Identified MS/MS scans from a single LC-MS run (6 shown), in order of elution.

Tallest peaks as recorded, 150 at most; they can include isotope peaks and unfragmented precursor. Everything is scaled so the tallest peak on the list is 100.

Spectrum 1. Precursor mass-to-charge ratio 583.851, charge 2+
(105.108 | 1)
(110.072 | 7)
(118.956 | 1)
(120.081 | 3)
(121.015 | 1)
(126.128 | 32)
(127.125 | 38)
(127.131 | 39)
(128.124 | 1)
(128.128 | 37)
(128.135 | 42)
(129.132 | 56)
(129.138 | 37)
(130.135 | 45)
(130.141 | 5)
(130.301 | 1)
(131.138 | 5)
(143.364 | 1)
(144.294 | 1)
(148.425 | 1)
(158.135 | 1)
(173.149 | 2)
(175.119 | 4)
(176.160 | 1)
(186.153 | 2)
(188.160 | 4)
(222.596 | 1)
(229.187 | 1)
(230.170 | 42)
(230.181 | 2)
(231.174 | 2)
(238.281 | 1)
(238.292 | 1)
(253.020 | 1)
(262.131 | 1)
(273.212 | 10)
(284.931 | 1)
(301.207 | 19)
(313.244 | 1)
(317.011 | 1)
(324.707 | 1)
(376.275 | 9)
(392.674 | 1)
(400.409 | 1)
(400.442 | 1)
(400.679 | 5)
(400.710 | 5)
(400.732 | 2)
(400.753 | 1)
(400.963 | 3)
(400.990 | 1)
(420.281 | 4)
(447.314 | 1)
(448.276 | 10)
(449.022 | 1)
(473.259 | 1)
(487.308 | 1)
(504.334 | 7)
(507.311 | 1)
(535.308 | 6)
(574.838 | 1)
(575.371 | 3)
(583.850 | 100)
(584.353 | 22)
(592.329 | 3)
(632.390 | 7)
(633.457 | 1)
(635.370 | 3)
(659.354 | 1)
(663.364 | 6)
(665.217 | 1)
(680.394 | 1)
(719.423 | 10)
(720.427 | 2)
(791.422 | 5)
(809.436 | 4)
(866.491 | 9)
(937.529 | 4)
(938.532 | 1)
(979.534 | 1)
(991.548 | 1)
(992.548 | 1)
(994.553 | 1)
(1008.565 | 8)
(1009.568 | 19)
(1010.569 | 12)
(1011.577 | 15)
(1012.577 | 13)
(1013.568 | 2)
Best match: (tmt)-AFSGAQK(tmt), 0.99
Modified residues: a TMT 6/10/11-plex tag on the N-terminus and a TMT 6/10/11-plex tag on K7
Chemical formula: C47[13C]8H89N11[15N]2O14
Calculated monoisotopic mass: 1165.6861 Da
Observed mass: 1165.687 Da
Annotated peaks: 376.275 y1; 504.334 y2; 575.371 y3; 632.390 y4; 719.423 y5; 866.491 y6; 301.207 b1; 448.276 b2; 535.308 b3; 592.329 b4; 663.364 b5; 791.422 b6; 487.308 y2-NH3; 273.212 a1; 420.281 a2; 507.311 a3; 635.370 a5; 583.850 prec++; 120.081 immonium F; 230.170 whole tag; 126.128 reporter; 127.125 reporter; 127.131 reporter; 128.124 reporter; 128.128 reporter; 128.135 reporter; 129.132 reporter; 129.138 reporter; 130.135 reporter; 130.141 reporter; 131.138 reporter; 231.174 whole tag isotope; 584.353 prec++ isotope; 720.427 y5 isotope

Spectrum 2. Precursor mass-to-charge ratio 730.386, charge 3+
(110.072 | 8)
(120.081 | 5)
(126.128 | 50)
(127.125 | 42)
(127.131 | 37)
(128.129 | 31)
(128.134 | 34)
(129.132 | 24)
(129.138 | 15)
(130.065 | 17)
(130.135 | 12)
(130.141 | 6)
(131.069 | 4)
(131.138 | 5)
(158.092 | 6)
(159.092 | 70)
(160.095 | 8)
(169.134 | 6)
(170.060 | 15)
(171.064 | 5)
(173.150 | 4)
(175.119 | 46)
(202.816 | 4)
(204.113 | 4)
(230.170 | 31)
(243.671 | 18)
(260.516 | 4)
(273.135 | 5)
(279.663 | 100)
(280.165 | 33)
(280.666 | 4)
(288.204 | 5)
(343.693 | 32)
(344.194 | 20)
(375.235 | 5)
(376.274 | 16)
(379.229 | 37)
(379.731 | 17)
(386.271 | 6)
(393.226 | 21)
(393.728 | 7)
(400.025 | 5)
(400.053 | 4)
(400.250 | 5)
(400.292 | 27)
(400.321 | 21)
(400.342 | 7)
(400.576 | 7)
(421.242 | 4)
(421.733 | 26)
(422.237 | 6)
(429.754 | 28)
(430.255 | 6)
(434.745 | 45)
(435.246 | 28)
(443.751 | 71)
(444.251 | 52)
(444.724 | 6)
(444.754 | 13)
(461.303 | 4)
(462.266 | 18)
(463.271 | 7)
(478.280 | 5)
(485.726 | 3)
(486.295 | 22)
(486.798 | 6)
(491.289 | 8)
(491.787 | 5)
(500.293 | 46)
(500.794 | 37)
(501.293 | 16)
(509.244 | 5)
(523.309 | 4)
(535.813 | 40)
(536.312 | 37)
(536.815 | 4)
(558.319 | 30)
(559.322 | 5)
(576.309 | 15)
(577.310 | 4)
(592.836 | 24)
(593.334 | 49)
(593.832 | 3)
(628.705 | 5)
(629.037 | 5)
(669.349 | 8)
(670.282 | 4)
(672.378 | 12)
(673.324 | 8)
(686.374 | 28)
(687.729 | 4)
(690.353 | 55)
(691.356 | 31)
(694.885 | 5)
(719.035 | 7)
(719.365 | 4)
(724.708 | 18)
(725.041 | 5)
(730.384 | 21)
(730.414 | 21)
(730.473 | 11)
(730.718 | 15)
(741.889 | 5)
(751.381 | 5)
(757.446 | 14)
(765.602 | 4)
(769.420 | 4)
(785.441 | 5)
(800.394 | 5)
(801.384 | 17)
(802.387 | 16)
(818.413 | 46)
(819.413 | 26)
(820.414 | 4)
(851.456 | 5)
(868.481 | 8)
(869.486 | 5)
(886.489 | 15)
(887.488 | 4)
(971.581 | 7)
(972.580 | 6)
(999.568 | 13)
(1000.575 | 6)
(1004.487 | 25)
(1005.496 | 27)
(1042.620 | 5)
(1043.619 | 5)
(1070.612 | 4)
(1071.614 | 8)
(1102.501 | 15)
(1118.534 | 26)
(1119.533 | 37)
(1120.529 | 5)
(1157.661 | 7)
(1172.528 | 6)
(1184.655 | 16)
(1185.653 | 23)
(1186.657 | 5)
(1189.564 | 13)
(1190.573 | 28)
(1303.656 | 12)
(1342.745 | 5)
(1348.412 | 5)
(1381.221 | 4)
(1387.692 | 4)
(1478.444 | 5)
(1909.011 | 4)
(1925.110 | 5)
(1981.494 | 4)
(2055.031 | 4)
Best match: (tmt)-RGDQVTLANWQNNSSLR as its M+1 isotope, 0.99
Modified residues: a TMT 6/10/11-plex tag on the N-terminus
Chemical formula: C89[13C]4H151N30[15N]O30
Calculated monoisotopic mass: 2187.1348 Da
Protein's organism: Rattus norvegicus
Observed mass: 2188.136 Da (M+1 peak)
Annotated peaks: 175.119 y1; 288.204 y2; 375.235 y3; 462.266 y4; 576.309 y5; 690.353 y6; 818.413 y7; 1004.487 y8; 1118.534 y9; 1189.564 y10; 386.271 b1; 558.319 b3; 279.663 b3++; 686.374 b4; 343.693 b4++; 785.441 b5; 393.226 b5++; 886.489 b6; 443.751 b6++; 999.568 b7; 500.293 b7++; 1070.612 b8; 535.813 b8++; 1184.655 b9; 592.836 b9++; 158.092 y1-NH3; 673.324 y6-NH3; 800.394 y7-H2O; 801.384 y7-NH3; 669.349 b4-NH3; 868.481 b6-H2O; 434.745 b6-H2O++; 491.289 b7-H2O++; 757.446 a5; 971.581 a7; 1042.620 a8; 159.092 immonium W; 230.170 whole tag; 126.128 reporter; 127.125 reporter; 127.131 reporter; 128.129 reporter; 128.134 reporter; 129.132 reporter; 129.138 reporter; 130.135 reporter; 130.141 reporter; 131.138 reporter; 160.095 immonium W isotope; 280.165 b3++ isotope; 280.666 b3++ 2nd isotope; 344.194 b4++ isotope; 393.728 b5++ isotope; 435.246 b6-H2O++ isotope; 444.251 b6++ isotope; 444.754 b6++ 2nd isotope; 463.271 y4 isotope; 491.787 b7-H2O++ isotope; 500.794 b7++ isotope; 501.293 b7++ 2nd isotope; 536.312 b8++ isotope; 536.815 b8++ 2nd isotope; 559.322 b3 isotope; 577.310 y5 isotope; 593.334 b9++ isotope; 593.832 b9++ 2nd isotope; 691.356 y6 isotope; 802.387 y7-NH3 isotope; 819.413 y7 isotope; 820.414 y7 2nd isotope; 869.486 b6-H2O isotope; 887.488 b6 isotope; 972.580 a7 isotope; 1000.575 b7 isotope; 1005.496 y8 isotope; 1043.619 a8 isotope; 1071.614 b8 isotope; 1119.533 y9 isotope; 1120.529 y9 2nd isotope; 1185.653 b9 isotope; 1186.657 b9 2nd isotope; 1190.573 y10 isotope

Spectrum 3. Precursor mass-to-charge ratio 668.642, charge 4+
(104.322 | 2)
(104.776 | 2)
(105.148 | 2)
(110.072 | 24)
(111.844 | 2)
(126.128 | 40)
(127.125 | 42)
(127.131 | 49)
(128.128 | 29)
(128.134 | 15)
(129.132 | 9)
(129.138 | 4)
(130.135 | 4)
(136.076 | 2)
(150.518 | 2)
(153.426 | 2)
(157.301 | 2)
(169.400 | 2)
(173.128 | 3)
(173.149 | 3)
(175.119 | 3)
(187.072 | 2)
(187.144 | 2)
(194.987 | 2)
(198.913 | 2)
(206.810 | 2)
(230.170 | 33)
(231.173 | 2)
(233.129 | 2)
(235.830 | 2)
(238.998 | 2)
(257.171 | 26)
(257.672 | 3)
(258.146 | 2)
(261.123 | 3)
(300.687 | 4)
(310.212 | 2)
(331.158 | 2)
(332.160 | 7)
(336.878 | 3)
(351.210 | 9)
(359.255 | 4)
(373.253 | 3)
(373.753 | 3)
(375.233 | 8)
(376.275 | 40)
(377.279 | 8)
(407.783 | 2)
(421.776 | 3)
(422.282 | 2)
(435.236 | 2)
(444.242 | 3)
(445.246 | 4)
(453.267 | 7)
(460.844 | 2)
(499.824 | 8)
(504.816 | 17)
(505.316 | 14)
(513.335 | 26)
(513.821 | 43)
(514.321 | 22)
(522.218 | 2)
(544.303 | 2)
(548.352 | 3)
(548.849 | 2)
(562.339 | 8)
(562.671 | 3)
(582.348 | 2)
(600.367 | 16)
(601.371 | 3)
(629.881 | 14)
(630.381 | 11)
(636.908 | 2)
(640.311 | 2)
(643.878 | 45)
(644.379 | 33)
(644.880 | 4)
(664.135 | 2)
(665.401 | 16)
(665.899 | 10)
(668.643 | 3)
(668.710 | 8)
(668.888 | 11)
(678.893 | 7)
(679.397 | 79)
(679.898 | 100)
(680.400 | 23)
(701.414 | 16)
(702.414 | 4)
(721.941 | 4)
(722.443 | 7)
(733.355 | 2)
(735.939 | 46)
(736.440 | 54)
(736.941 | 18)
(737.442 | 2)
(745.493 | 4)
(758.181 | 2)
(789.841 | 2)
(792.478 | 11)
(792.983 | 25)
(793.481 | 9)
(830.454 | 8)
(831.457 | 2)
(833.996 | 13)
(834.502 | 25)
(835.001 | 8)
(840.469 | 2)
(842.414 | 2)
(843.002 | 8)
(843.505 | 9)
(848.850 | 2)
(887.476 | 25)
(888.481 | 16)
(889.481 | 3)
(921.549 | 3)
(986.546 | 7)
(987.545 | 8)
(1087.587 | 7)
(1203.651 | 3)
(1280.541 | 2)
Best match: (tmt)-GTK(tmt)PPSPYAILTVGETSHK(tmt) as its M+1 isotope, 0.99
Modified residues: a TMT 6/10/11-plex tag on the N-terminus, a TMT 6/10/11-plex tag on K3 and a TMT 6/10/11-plex tag on K19
Chemical formula: C113[13C]12H203N26[15N]3O34
Calculated monoisotopic mass: 2669.5361 Da
Protein's organism: Rattus norvegicus
Observed mass: 2670.539 Da (M+1 peak)
Annotated peaks: 376.275 y1; 513.335 y2; 257.171 y2++; 600.367 y3; 300.687 y3++; 701.414 y4; 351.210 y4++; 830.454 y5; 887.476 y6; 444.242 y6++; 986.546 y7; 1087.587 y8; 544.303 y8++; 745.493 b3; 373.253 b3++; 421.776 b4++; 513.821 b6++; 643.878 b8++; 679.397 b9++; 735.939 b10++; 792.478 b11++; 843.002 b12++; 435.236 y6-H2O++; 504.816 b6-H2O++; 833.996 b12-H2O++; 664.135 prec-NH3++++; 187.072 internal GE; 233.129 internal PY-CO; 258.146 internal TVG; 261.123 internal PY; 332.160 internal PYA; 445.246 internal PYAI; 110.072 immonium H; 136.076 immonium Y; 230.170 whole tag; 126.128 reporter; 127.125 reporter; 127.131 reporter; 128.128 reporter; 128.134 reporter; 129.132 reporter; 129.138 reporter; 130.135 reporter; 231.173 whole tag isotope; 257.672 y2++ isotope; 373.753 b3++ isotope; 377.279 y1 isotope; 422.282 b4++ isotope; 505.316 b6-H2O++ isotope; 514.321 b6++ isotope; 601.371 y3 isotope; 644.379 b8++ isotope; 644.880 b8++ 2nd isotope; 679.898 b9++ isotope; 680.400 b9++ 2nd isotope; 702.414 y4 isotope; 736.440 b10++ isotope; 736.941 b10++ 2nd isotope; 737.442 b10++ 3rd isotope; 792.983 b11++ isotope; 793.481 b11++ 2nd isotope; 831.457 y5 isotope; 834.502 b12-H2O++ isotope; 835.001 b12-H2O++ 2nd isotope; 843.505 b12++ isotope; 888.481 y6 isotope; 889.481 y6 2nd isotope; 987.545 y7 isotope

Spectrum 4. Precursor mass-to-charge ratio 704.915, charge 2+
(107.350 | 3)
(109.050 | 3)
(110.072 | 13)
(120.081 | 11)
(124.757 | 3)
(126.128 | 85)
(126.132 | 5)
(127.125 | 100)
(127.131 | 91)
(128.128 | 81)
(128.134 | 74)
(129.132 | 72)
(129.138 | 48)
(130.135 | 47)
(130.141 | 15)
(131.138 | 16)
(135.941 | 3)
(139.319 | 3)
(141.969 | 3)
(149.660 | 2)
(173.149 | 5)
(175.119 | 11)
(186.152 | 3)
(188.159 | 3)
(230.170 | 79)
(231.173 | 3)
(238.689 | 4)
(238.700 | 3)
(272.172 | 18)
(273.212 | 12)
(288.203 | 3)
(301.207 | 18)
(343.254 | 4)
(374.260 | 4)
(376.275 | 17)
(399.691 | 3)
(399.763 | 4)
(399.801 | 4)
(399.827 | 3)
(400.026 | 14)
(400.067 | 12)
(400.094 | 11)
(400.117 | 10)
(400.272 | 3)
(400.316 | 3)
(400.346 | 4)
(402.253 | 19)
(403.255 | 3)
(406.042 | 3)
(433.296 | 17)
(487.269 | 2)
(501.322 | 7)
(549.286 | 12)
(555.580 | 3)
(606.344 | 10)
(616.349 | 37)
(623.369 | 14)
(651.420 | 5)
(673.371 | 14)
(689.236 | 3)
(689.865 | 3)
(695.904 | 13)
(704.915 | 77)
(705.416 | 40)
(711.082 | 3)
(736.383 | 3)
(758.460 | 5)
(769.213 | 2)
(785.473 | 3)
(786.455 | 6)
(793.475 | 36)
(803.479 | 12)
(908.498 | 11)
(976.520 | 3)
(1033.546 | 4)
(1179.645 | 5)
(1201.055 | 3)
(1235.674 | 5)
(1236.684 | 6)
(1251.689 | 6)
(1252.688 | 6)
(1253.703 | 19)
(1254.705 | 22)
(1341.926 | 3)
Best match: (tmt)-ATVSGLW(diox)GK(tmt), 0.90
Modified residues: a TMT 6/10/11-plex tag on the N-terminus, dioxidation on W7 and a TMT 6/10/11-plex tag on K9
Chemical formula: C58[13C]8H107N13[15N]2O18
Calculated monoisotopic mass: 1407.8128 Da
Protein's organism: Rattus norvegicus
Observed mass: 1407.815 Da
Annotated peaks: 376.275 y1; 433.296 y2; 908.498 y6; 301.207 b1; 402.253 b2; 501.322 b3; 758.460 b6; 976.520 b7; 1033.546 b8; 273.212 a1; 374.260 a2; 695.904 prec-H2O++; 704.915 prec++; 230.170 whole tag; 126.128 reporter; 126.132 reporter; 127.125 reporter; 127.131 reporter; 128.128 reporter; 128.134 reporter; 129.132 reporter; 129.138 reporter; 130.135 reporter; 130.141 reporter; 131.138 reporter; 231.173 whole tag isotope; 403.255 b2 isotope; 705.416 prec++ isotope

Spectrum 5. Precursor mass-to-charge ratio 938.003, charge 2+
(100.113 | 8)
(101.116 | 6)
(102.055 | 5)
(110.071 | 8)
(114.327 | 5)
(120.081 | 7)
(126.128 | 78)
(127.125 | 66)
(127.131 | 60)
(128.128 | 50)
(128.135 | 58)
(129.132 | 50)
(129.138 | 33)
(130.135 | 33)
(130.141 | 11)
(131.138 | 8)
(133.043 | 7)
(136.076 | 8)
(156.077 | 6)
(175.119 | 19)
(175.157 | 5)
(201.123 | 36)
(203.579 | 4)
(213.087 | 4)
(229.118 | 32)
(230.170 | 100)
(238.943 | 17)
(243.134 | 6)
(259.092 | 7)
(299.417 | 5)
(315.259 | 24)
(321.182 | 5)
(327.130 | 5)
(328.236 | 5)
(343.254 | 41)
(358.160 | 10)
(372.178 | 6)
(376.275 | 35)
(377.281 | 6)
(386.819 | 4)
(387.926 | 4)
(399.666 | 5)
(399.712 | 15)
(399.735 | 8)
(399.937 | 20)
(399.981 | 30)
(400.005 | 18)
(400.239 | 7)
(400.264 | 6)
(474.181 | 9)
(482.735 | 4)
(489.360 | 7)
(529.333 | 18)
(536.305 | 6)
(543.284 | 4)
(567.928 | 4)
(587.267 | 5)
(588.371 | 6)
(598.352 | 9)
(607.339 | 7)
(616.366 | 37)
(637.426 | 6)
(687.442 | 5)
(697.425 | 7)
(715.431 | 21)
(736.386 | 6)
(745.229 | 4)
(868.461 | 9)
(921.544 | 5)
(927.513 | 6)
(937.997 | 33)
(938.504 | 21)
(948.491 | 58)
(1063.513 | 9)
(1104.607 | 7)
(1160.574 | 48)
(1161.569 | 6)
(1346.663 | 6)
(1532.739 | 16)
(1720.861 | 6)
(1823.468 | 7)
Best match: (tmt)-IWSVPN(deam)TSC(cam)VQVVR, 0.99
Modified residues: a TMT 6/10/11-plex tag on the N-terminus, deamidation on N6 and carbamidomethylation on C9
Chemical formula: C80[13C]4H136N21[15N]O24S
Calculated monoisotopic mass: 1873.9923 Da
Protein's organism: Rattus norvegicus
Observed mass: 1873.991 Da
Annotated peaks: 175.119 y1; 948.491 y8; 1063.513 y9; 1160.574 y10; 1346.663 y12; 1532.739 y13; 343.254 b1; 529.333 b2; 616.366 b3; 715.431 b4; 927.513 b6; 598.352 b3-H2O; 697.425 b4-H2O; 315.259 a1; 588.371 a3; 687.442 a4; 937.997 prec++; 133.043 immonium C(cam); 230.170 whole tag; 126.128 reporter; 127.125 reporter; 127.131 reporter; 128.128 reporter; 128.135 reporter; 129.132 reporter; 129.138 reporter; 130.135 reporter; 130.141 reporter; 131.138 reporter; 938.504 prec++ isotope; 1161.569 y10 isotope

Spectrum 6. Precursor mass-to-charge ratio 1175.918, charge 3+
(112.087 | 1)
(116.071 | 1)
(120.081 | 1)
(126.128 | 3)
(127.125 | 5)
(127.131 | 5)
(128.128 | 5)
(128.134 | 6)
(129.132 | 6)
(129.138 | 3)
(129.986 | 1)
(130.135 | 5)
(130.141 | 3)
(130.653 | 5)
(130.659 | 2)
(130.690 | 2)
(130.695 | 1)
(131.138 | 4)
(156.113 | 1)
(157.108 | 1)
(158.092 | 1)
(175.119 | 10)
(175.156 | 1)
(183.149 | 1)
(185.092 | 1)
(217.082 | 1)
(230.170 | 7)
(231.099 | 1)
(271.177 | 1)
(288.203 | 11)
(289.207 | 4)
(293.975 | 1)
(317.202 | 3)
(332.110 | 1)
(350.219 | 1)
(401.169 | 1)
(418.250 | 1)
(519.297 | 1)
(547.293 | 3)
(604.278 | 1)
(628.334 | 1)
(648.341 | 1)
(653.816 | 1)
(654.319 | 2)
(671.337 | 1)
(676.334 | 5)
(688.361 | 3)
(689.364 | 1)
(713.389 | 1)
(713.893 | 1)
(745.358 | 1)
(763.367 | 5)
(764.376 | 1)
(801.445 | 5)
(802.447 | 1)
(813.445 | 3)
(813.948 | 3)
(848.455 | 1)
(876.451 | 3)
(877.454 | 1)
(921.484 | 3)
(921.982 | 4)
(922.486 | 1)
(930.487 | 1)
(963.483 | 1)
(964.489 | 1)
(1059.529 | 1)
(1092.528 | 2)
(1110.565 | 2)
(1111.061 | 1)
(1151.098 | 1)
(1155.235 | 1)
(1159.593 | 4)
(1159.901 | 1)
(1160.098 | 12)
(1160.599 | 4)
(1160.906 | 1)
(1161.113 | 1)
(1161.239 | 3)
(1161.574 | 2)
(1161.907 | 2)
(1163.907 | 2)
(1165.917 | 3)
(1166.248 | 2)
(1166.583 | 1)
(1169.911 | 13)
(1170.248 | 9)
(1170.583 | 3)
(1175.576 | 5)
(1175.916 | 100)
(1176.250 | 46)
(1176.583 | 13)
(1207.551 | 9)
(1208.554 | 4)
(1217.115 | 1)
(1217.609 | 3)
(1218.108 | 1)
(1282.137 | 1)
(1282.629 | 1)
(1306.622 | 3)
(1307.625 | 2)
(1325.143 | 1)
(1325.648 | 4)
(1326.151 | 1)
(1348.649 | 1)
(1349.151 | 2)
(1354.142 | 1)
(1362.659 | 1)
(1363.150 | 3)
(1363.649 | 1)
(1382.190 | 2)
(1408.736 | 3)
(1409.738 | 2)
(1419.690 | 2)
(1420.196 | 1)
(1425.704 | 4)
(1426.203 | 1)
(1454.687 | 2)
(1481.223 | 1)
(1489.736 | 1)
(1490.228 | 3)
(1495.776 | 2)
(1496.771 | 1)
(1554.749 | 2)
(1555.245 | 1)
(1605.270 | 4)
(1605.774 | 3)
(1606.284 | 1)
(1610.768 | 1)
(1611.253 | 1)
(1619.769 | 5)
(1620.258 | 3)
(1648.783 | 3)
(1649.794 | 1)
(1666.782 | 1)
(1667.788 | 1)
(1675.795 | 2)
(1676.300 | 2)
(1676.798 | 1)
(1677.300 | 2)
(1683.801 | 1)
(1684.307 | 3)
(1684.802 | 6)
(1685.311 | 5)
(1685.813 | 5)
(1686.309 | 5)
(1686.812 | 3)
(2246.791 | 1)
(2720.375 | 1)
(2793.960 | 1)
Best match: (tmt)-STEESLSEDVFTESELSPIREELPSSELR as its M+1 isotope, 0.99
Modified residues: a TMT 6/10/11-plex tag on the N-terminus
Chemical formula: C147[13C]4H243N36[15N]O59
Calculated monoisotopic mass: 3523.7256 Da
Protein's organism: Rattus norvegicus
Observed mass: 3524.732 Da (M+1 peak)
Annotated peaks: 175.119 y1; 288.203 y2; 688.361 y6; 801.445 y7; 930.487 y8; 1059.529 y9; 713.389 y12++; 813.445 y14++; 921.484 y16++; 1159.593 y20++; 1217.115 y21++; 1325.143 y23++; 1489.736 y26++; 317.202 b1; 418.250 b2; 547.293 b3; 676.334 b4; 763.367 b5; 876.451 b6; 963.483 b7; 1092.528 b8; 1207.551 b9; 1306.622 b10; 1554.749 b12; 1362.659 b22++; 1675.795 b28++; 157.108 y1-H2O; 158.092 y1-NH3; 271.177 y2-NH3; 671.337 y6-NH3; 1408.736 y12-NH3; 1495.776 y13-NH3; 1481.223 y26-NH3++; 745.358 b5-H2O; 1354.142 b22-NH3++; 1610.768 b27-NH3++; 519.297 a3; 648.341 a4; 848.455 a6; 1169.911 prec-NH3+++; 1175.576 prec+++; 185.092 internal SP; 217.082 internal ES; 231.099 internal TE; 332.110 internal SED; 401.169 internal PSSE; 112.087 immonium R-NH3; 120.081 immonium F; 230.170 whole tag; 126.128 reporter; 127.125 reporter; 127.131 reporter; 128.128 reporter; 128.134 reporter; 129.132 reporter; 129.138 reporter; 130.135 reporter; 130.141 reporter; 131.138 reporter; 289.207 y2 isotope; 689.364 y6 isotope; 713.893 y12++ isotope; 764.376 b5 isotope; 802.447 y7 isotope; 813.948 y14++ isotope; 877.454 b6 isotope; 921.982 y16++ isotope; 922.486 y16++ 2nd isotope; 964.489 b7 isotope; 1160.098 y20++ isotope; 1160.599 y20++ 2nd isotope; 1170.248 prec-NH3+++ isotope; 1170.583 prec-NH3+++ 2nd isotope; 1175.916 prec+++ isotope; 1176.250 prec+++ 2nd isotope; 1176.583 prec+++ 3rd isotope; 1208.554 b9 isotope; 1217.609 y21++ isotope; 1218.108 y21++ 2nd isotope; 1307.625 b10 isotope; 1325.648 y23++ isotope; 1326.151 y23++ 2nd isotope; 1363.150 b22++ isotope; 1363.649 b22++ 2nd isotope; 1409.738 y12-NH3 isotope; 1490.228 y26++ isotope; 1496.771 y13-NH3 isotope; 1676.300 b28++ isotope; 1676.798 b28++ 2nd isotope; 1677.300 b28++ 3rd isotope

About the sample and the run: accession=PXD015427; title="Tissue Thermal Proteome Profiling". The biological material was derived from Rattus norvegicus. Thermal proteome profiling is applied to tissues from animals dosed with the histone deacetylase inhibitor panobinostat, and to whole blood, to map proteome-wide thermal stability and organ-specific target and off-target engagement. Samples heated across a temperature range are multiplexed with TMT10 labels, so each run holds several temperature points. Heated tissue or blood lysates processed with modified SP3, trypsin digestion, TMT10 labelling; shotgun LC-MS/MS on Q Exactive and Orbitrap Fusion Lumos. Protease for the digest: trypsin. Ion dissociation was performed by HCD.